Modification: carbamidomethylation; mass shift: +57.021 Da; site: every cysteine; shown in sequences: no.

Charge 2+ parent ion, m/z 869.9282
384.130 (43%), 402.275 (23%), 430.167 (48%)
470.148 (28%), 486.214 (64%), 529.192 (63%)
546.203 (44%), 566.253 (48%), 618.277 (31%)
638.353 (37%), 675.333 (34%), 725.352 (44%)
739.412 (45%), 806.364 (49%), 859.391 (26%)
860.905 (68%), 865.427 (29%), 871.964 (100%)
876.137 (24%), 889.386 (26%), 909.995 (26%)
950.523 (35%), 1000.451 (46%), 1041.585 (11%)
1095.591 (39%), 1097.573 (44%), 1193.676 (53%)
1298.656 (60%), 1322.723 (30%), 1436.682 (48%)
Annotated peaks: 546.20 -> b5; 638.35 -> y5; 739.41 -> y6; 1000.45 -> b9; 1193.68 -> y10
Putative peptide: SAEEEVQNLTNTYIK, probability 0.60

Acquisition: Species of origin: Flavobacterium johnsoniae. Cleavage enzyme: trypsin. Data acquired on timsTOF Pro.